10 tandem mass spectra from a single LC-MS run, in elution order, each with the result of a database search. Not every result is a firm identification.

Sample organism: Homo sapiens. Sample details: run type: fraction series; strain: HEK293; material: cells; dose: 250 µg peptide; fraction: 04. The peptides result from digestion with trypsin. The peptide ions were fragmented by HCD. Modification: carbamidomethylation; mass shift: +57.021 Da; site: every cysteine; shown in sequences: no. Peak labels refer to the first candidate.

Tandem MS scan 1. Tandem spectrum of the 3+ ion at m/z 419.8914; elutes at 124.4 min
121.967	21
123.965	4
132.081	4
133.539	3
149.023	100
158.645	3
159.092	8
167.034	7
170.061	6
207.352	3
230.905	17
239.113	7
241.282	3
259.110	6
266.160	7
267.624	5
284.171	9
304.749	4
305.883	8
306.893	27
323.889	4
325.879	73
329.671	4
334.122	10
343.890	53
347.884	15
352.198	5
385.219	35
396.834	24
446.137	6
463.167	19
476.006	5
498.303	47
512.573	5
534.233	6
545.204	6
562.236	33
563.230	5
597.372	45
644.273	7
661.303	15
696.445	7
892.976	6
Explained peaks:
* 284.171 = y2
* 385.219 = y3
* 498.303 = y4
* 597.372 = y5
* 696.445 = y6
* 334.122 = b2
* 463.167 = b3
* 562.236 = b4
* 661.303 = b5
* 266.160 = y2-H2O
* 352.198 = internal ITH
* 159.092 = imm(W)
Likeliest peptide: WM(ox)EVVVITHK (very strong)
Modifications: oxidation on M2 | Molecular formula: C58H92N14O15S | Calculated mass: 1256.6587 Da | Error: -5.0 ppm | Bond coverage: 7 of 9 | From protein: Transformation/transcription domain-associated protein (TRRAP, Q9Y4A5) | Residues: 1474-1483 | Residues whose order the peaks leave open: W1-M2, H9-K10

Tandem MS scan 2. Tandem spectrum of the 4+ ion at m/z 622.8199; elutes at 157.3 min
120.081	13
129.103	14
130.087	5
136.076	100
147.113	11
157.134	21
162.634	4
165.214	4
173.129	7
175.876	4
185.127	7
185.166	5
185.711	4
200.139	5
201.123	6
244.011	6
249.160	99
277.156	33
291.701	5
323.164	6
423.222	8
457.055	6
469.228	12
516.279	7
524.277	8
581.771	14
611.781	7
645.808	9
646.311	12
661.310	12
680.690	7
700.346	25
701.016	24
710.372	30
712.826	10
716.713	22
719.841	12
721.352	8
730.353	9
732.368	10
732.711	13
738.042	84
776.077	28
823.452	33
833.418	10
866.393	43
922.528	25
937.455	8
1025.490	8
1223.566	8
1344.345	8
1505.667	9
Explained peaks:
* 147.113 = y1
* 423.222 = y3
* 524.277 = y4
* 710.372 = y6
* 823.452 = y7
* 922.528 = y8
* 700.346 = y18+++
* 738.042 = y19+++
* 277.156 = b2
* 719.841 = b12++
* 833.418 = b14++
* 129.103 = y1-H2O
* 130.087 = y1-NH3
* 249.160 = a2
* 157.134 = internal LA-CO
* 173.129 = internal IS-CO
* 185.127 = internal LA
* 201.123 = internal IS
* 120.081 = imm(F)
* 136.076 = imm(Y)
Likeliest peptide: YLLAM(ox)ERHGVDHQVISVTFEK (strong)
Modifications: oxidation on M5 | Molecular formula: C111H174N30O33S | Calculated mass: 2487.2580 Da | Error: -3.0 ppm | Bond coverage: 9 of 20 | From protein: Spliceosome associated factor 3, U4/U6 recycling protein (SART3, Q15020) | Residues: 385-405 | Residues whose order the peaks leave open: Y1-L2, A4-H12, S16-V17, F19-E20

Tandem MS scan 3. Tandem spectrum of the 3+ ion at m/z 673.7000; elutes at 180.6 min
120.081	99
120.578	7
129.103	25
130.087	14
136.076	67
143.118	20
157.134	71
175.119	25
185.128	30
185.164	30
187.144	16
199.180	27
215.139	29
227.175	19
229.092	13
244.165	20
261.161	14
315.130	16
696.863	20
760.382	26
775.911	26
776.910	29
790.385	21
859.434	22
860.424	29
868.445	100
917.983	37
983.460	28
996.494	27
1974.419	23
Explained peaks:
* 175.119 = y1
* 760.382 = y6
* 859.434 = y7
* 996.494 = y8
* 775.911 = y13++
* 868.445 = y15++
* 917.983 = y16++
* 185.128 = b2
* 157.134 = a2
* 199.180 = internal IL-CO
* 227.175 = internal IL
* 120.081 = imm(F)
Likeliest peptide: AIVGQAQEILHVHFATER (strong)
Modifications: none | Molecular formula: C90H143N27O26 | Calculated mass: 2018.0698 Da | Error: +4.2 ppm | Bond coverage: 7 of 17 | From protein: Serine/threonine-protein kinase WNK3 (WNK3, Q9BYP7) | Residues: 809-826 | Residues whose order the peaks leave open: A1-I2, G4-Q5, A6-L10, H13-E17

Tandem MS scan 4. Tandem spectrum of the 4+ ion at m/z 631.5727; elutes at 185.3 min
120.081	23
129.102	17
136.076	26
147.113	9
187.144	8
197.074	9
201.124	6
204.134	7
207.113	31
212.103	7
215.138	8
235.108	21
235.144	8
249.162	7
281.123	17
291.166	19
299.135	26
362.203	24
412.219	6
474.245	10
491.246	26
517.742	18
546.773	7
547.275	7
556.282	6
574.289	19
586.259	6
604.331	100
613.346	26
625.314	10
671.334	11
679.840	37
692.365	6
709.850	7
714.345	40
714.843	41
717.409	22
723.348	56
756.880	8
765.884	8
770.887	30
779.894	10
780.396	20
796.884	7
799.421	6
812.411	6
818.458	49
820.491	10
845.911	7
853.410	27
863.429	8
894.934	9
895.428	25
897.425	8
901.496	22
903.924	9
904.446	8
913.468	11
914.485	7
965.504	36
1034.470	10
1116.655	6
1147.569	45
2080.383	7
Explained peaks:
* 147.113 = y1
* 204.134 = y2
* 291.166 = y3
* 362.203 = y4
* 491.246 = y5
* 604.331 = y6
* 717.409 = y7
* 818.458 = y8
* 965.504 = y9
* 913.468 = y17++
* 235.108 = b2
* 897.425 = b8
* 1034.470 = b9
* 517.742 = b9++
* 1147.569 = b10
* 574.289 = b10++
* 679.840 = b12++
* 723.348 = b13++
* 779.894 = b14++
* 853.410 = b15++
* 903.924 = b16++
* 129.102 = y1-H2O
* 901.496 = y9-CH4SO
* 474.245 = y9-H2O++
* 714.345 = b13-H2O++
* 714.843 = b13-NH3++
* 770.887 = b14-H2O++
* 894.934 = b16-H2O++
* 895.428 = b16-NH3++
* 207.113 = a2
* 187.144 = internal TI-CO
* 201.124 = internal SI
* 212.103 = internal PN
* 215.138 = internal TI
* 281.123 = internal PNS-H2O
* 299.135 = internal PNS
* 412.219 = internal IPNS
* 120.081 = imm(F)
Likeliest peptide: SFTPHQQAHIPNSIM(ox)TILEASGK (very strong)
Modifications: oxidation on M15 | Molecular formula: C110H175N31O35S | Calculated mass: 2522.2588 Da | Error: +1.2 ppm | Bond coverage: 16 of 22 | From protein: Symplekin (SYMPK, Q92797) | Residues: 1081-1103 | Residues whose order the peaks leave open: S1-F2, T3-Q6, Q7-A8, P11-N12

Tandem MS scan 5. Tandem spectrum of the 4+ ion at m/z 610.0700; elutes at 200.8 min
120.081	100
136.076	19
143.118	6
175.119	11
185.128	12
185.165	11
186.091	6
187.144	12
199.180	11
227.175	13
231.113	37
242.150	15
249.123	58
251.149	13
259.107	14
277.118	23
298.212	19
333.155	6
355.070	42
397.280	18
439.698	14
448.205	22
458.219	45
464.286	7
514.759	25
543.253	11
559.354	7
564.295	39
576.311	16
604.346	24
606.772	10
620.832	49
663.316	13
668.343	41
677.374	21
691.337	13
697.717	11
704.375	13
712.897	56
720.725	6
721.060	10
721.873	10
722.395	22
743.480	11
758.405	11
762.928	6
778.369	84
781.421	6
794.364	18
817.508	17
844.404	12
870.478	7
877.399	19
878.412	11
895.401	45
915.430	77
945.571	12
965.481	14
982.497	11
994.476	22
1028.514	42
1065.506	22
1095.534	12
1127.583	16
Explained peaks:
* 175.119 = y1
* 576.311 = y5
* 691.337 = y6
* 778.369 = y7
* 915.430 = y8
* 458.219 = y8++
* 1028.514 = y9
* 514.759 = y9++
* 1127.583 = y10
* 564.295 = y10++
* 620.832 = y11++
* 677.374 = y12++
* 712.897 = y13++
* 720.725 = y20+++
* 277.118 = b2
* 259.107 = b2-H2O
* 543.253 = b5-H2O
* 794.364 = b7-H2O
* 895.401 = b8-H2O
* 448.205 = b8-H2O++
* 994.476 = b9-H2O
* 1065.506 = b10-H2O
* 249.123 = a2
* 185.128 = internal AL
* 199.180 = internal LL-CO
* 227.175 = internal LL
* 251.149 = internal LH
* 298.212 = internal ALL
* 397.280 = internal VALL
* 120.081 = imm(F)
* 721.060 = y20+++ 13C
Likeliest peptide: EFGNLHNTVALLVLHSDVSSQR at M+1 (strong)
Modifications: none | Molecular formula: C106H170N32O34 | Calculated mass: 2435.2557 Da | Bond coverage: 11 of 21 | From protein: Ubiquitin carboxyl-terminal hydrolase 24 (USP24, Q9UPU5) | Residues: 2336-2357 | Residues whose order the peaks leave open: E1-F2, G3-V9, V18-Q21

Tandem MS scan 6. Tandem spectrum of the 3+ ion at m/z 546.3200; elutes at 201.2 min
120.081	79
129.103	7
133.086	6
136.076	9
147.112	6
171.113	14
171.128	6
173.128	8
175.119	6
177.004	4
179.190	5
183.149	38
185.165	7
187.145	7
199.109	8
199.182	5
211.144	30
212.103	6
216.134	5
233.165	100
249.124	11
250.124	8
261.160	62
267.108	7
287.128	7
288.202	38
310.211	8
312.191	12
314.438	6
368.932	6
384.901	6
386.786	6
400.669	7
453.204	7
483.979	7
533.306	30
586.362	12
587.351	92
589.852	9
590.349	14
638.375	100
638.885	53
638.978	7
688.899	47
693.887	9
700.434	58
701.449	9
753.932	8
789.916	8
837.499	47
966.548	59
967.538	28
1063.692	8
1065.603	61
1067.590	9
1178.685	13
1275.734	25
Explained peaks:
* 175.119 = y1
* 288.202 = y2
* 587.351 = y5
* 700.434 = y6
* 837.499 = y7
* 966.548 = y8
* 1065.603 = y9
* 533.306 = y9++
* 1178.685 = y10
* 589.852 = y10++
* 1275.734 = y11
* 638.375 = y11++
* 688.899 = y12++
* 261.160 = b2
* 233.165 = a2
* 171.113 = internal LG
* 183.149 = internal PI-CO
* 199.109 = internal TP
* 211.144 = internal PI
* 249.124 = internal FT
* 267.108 = internal EH
* 310.211 = internal PIV
* 312.191 = internal TPI
* 120.081 = imm(F)
Likeliest peptide: IFTPIVEHLGLQ(deam)IR (very strong)
Modifications: deamidation on Q12 | Molecular formula: C77H125N19O20 | Calculated mass: 1635.9348 Da | Error: +2.0 ppm | Bond coverage: 10 of 13 | From protein: RNA-binding protein PNO1 (PNO1, Q9NRX1) | Residues: 95-108 | Residues whose order the peaks leave open: I1-F2, G10-Q12

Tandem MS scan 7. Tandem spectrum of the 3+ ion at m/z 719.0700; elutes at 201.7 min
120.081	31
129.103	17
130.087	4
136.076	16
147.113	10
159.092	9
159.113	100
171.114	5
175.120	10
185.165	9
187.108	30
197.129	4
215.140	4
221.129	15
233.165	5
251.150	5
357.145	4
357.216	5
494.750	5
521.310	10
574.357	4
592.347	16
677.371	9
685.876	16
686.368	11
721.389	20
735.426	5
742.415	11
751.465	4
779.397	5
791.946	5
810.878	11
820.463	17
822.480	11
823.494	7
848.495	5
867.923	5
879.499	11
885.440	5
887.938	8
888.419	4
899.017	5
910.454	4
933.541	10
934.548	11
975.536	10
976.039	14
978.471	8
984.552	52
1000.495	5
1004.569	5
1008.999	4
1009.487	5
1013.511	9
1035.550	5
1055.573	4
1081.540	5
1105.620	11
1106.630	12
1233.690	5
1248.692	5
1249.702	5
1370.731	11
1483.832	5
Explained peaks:
* 147.113 = y1
* 521.310 = y4
* 592.347 = y5
* 721.389 = y6
* 820.463 = y7
* 933.541 = y8
* 1004.569 = y9
* 1105.620 = y10
* 1233.690 = y11
* 1370.731 = y12
* 685.876 = y12++
* 1483.832 = y13
* 742.415 = y13++
* 791.946 = y14++
* 848.495 = y15++
* 899.017 = y16++
* 984.552 = y18++
* 187.108 = b2
* 129.103 = y1-H2O
* 130.087 = y1-NH3
* 357.216 = y3-NH3
* 677.371 = y12-NH3++
* 975.536 = y18-H2O++
* 976.039 = y18-NH3++
* 159.113 = a2
* 197.129 = internal TL-H2O
* 215.140 = internal TL
* 251.150 = internal LH
* 120.081 = imm(F)
* 934.548 = y8 13C
* 1106.630 = y10 13C
Likeliest peptide: SVGNTLVLHQTALVEAFNLK at M+1 (strong)
Modifications: none | Molecular formula: C97H160N26O29 | Calculated mass: 2153.1845 Da | Bond coverage: 15 of 19 | Residues whose order the peaks leave open: S1-V2, G3-N4, F17-L19

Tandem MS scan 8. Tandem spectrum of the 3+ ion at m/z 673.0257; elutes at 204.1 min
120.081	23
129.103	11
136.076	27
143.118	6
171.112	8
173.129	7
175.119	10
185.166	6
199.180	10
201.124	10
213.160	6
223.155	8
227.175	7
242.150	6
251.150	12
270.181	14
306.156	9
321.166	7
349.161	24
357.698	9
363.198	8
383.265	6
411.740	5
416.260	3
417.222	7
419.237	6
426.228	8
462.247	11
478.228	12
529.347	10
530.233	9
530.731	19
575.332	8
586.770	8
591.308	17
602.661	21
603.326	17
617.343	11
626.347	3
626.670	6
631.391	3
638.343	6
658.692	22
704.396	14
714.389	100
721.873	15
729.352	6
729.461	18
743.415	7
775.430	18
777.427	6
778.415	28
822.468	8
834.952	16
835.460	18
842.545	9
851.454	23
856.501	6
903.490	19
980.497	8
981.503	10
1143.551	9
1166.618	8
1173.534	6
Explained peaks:
* 175.119 = y1
* 417.222 = y3
* 617.343 = y5
* 714.389 = y6
* 357.698 = y6++
* 851.454 = y7
* 426.228 = y7++
* 980.497 = y8
* 1143.551 = y9
* 721.873 = y12++
* 778.415 = y13++
* 834.952 = y14++
* 903.490 = y15++
* 602.661 = y15+++
* 349.161 = b3
* 462.247 = b4
* 575.332 = b5
* 1166.618 = b10
* 743.415 = b7-H2O
* 856.501 = b8-H2O
* 321.166 = a3
* 173.129 = internal SL-CO
* 185.166 = internal IV-CO
* 199.180 = internal LI-CO
* 201.124 = internal SL
* 213.160 = internal IV
* 223.155 = internal HL-CO
* 227.175 = internal LI
* 251.150 = internal HL
* 136.076 = imm(Y)
* 835.460 = y14++ 13C
* 981.503 = y8 13C
Likeliest peptide: (carb)-PAHLIVSLYEHPSINQR (very strong)
Modifications: carbamylation on the N-terminus | Molecular formula: C90H141N27O26 | Calculated mass: 2016.0541 Da | Error: +0.6 ppm | Bond coverage: 11 of 16 | From protein: Kinetochore-associated protein 1 (KNTC1, P50748) | Residues: 1769-1785 | Residues whose order the peaks leave open: P1-A2, V6-L8, S13-I14, N15-Q16

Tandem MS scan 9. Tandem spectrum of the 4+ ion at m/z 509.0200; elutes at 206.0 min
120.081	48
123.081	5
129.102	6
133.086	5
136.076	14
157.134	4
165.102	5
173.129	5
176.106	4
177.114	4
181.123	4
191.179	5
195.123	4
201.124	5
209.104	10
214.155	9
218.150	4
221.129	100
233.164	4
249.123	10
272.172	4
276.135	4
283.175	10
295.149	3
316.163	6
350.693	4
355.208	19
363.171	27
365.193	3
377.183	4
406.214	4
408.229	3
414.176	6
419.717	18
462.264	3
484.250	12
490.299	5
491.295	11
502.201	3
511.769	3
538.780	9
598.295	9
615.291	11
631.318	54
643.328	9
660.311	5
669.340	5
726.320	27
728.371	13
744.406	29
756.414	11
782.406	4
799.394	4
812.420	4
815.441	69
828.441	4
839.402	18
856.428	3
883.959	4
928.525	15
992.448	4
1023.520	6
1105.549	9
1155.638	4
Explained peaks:
* 218.150 = y2
* 355.208 = y3
* 484.250 = y4
* 631.318 = y5
* 316.163 = y5++
* 744.406 = y6
* 815.441 = y7
* 408.229 = y7++
* 928.525 = y8
* 1155.638 = y10
* 828.441 = y14++
* 249.123 = b2
* 377.183 = b3
* 129.102 = y1-H2O
* 201.124 = y2-NH3
* 883.959 = y15-NH3++
* 221.129 = a2
* 209.104 = internal HA
* 276.135 = internal FQ
* 365.193 = internal HNL
* 414.176 = internal FEH
* 502.201 = internal YSHN
* 120.081 = imm(F)
* 136.076 = imm(Y)
Likeliest peptide: TFQLYSHNLIALFEHAK at M+1 (moderate); else TFQLYSHN(deam)LIALFEHAK (very weak)
From protein: Mitogen-activated protein kinase kinase kinase kinase 5 (MAP4K5, Q9Y4K4) | Residues: 572-588

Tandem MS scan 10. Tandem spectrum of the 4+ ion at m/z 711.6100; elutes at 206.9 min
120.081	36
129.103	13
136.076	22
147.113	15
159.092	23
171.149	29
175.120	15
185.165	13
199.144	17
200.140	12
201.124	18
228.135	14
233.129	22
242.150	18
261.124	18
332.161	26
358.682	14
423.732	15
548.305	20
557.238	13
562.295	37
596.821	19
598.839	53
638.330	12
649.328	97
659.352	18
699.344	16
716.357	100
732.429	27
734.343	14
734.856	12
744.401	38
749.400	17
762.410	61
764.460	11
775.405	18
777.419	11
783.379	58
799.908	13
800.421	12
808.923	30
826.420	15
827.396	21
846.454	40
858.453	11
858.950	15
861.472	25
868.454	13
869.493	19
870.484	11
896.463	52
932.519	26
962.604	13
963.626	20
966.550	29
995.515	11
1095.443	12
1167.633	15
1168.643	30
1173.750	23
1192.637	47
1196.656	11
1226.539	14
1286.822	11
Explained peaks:
* 175.120 = y1
* 562.295 = y5
* 649.328 = y6
* 762.410 = y7
* 861.472 = y8
* 932.519 = y9
* 1192.637 = y11
* 596.821 = y11++
* 228.135 = b2
* 332.161 = b6++
* 557.238 = b10++
* 1226.539 = b11
* 734.343 = b14++
* 826.420 = b16++
* 744.401 = y7-H2O
* 1095.443 = b10-H2O
* 200.140 = a2
* 242.150 = internal LGA
* 136.076 = imm(Y)
Likeliest peptide: NLNPHSTM(ox)DSILGALAPYAVLSSSNVR (strong)
Modifications: oxidation on M8 | Molecular formula: C122H199N35O41S | Calculated mass: 2842.4283 Da | Error: -6.1 ppm | Bond coverage: 12 of 26 | From protein: RNA-binding protein 10 (RBM10, P98175) | Residues: 306-332 | Residues whose order the peaks leave open: N1-L2, N3-S6, T7-S10, L12-A14, L15-A16, P17-Y18, S23-V26